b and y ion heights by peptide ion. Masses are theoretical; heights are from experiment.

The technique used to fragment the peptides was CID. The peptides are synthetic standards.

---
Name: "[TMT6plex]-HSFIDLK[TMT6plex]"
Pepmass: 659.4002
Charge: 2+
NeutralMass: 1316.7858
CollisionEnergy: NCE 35
peaks:
  - [359.2390, 0.01, "y4++"]
  - [367.2291, 0.16, "b1"]
  - [376.2757, 0.15, "y1"]
  - [454.2611, 0.11, "b2"]
  - [489.3598, 1.00, "y2"]
  - [601.3296, 0.13, "b3"]
  - [604.3867, 0.18, "y3"]
  - [714.4136, 0.11, "b4"]
  - [717.4708, 0.14, "y4"]
  - [829.4406, 0.82, "b5"]
  - [864.5392, 0.16, "y5"]
  - [942.5247, 0.07, "b6"]
  - [951.5712, 0.38, "y6"]

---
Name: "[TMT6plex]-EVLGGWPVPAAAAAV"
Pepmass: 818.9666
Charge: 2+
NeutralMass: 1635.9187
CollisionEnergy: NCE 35
peaks:
  - [570.3246, 0.36, "y7"]
  - [571.3653, 0.15, "b3"]
  - [685.4082, 0.05, "b5"]
  - [766.4457, 0.33, "y9"]
  - [871.4875, 0.54, "b6"]
  - [952.5251, 0.03, "y10"]
  - [1066.5680, 0.10, "y12"]
  - [1067.6086, 1.00, "b8"]
  - [1235.6986, 0.08, "b10"]
  - [1306.7357, 0.05, "b11"]
  - [1377.7728, 0.05, "b12"]

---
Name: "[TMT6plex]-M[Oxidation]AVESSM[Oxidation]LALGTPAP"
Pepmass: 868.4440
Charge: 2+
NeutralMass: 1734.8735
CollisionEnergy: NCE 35
peaks:
  - [284.1605, 0.14, "y3"]
  - [377.2056, 0.03, "b1"]
  - [385.2082, 0.03, "y4"]
  - [442.2296, 0.14, "y5"]
  - [448.2427, 0.03, "b2"]
  - [547.3112, 0.03, "b3"]
  - [555.3137, 0.09, "y6"]
  - [626.3508, 0.03, "y7"]
  - [676.3537, 0.16, "b4"]
  - [739.4349, 0.05, "y8"]
  - [763.3857, 0.06, "b5"]
  - [850.4178, 1.00, "b6"]
  - [886.4703, 0.03, "y9"]
  - [997.4532, 0.03, "b7"]
  - [1110.5372, 0.03, "b8"]
  - [1181.5743, 0.19, "b9"]
  - [1189.5769, 0.02, "y12"]
  - [1288.6454, 0.03, "y13"]
  - [1294.6584, 0.41, "b10"]
  - [1351.6799, 0.06, "b11"]
  - [1452.7275, 0.58, "b12"]

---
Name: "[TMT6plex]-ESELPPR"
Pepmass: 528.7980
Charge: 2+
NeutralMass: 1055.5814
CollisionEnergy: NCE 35
peaks:
  - [175.1190, 0.10, "y1"]
  - [272.1717, 0.04, "y2"]
  - [306.1792, 0.02, "y5++"]
  - [359.2128, 0.15, "b1"]
  - [369.2245, 0.28, "y3"]
  - [446.2448, 0.13, "b2"]
  - [482.3085, 0.79, "y4"]
  - [575.2874, 1.00, "b3"]
  - [611.3511, 0.24, "y5"]
  - [688.3715, 0.63, "b4"]
  - [698.3832, 0.18, "y6"]
  - [785.4243, 0.08, "b5"]
  - [882.4770, 0.05, "b6"]

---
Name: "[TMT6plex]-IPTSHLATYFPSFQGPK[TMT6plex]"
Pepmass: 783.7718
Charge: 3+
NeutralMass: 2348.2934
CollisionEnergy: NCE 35
peaks:
  - [329.7079, 0.02, "y4++"]
  - [343.2543, 0.05, "b1"]
  - [376.2757, 0.10, "y1"]
  - [383.2265, 0.08, "b5++"]
  - [440.3070, 0.13, "b2"]
  - [473.3285, 0.18, "y2"]
  - [475.2870, 0.04, "b7++"]
  - [495.2845, 0.27, "y7++"]
  - [525.8109, 0.01, "b8++"]
  - [530.3500, 0.40, "y3"]
  - [541.3547, 0.02, "b3"]
  - [607.3425, 0.23, "b9++"]
  - [628.3867, 0.07, "b4"]
  - [650.3504, 0.01, "y9++"]
  - [658.4086, 0.23, "y4"]
  - [680.8768, 0.74, "b10++"]
  - [700.8742, 0.02, "y10++"]
  - [729.4031, 0.05, "b11++"]
  - [736.3928, 0.02, "y11++"]
  - [765.4457, 0.19, "b5"]
  - [772.9192, 0.04, "b12++"]
  - [805.4769, 0.06, "y5"]
  - [846.4534, 0.08, "b13++"]
  - [861.4643, 0.01, "y13++"]
  - [878.5297, 0.04, "b6"]
  - [892.5090, 0.09, "y6"]
  - [910.4827, 0.22, "b14++"]
  - [938.9934, 0.24, "b15++"]
  - [949.5668, 0.04, "b7"]
  - [987.5198, 0.03, "b16++"]
  - [989.5618, 1.00, "y7"]
  - [1004.0305, 0.04, "y16++"]
  - [1050.6145, 0.04, "b8"]
  - [1136.6301, 0.27, "y8"]
  - [1213.6779, 0.08, "b9"]
  - [1299.6935, 0.05, "y9"]
  - [1360.7462, 0.17, "b10"]
  - [1400.7412, 0.04, "y10"]
  - [1471.7783, 0.02, "y11"]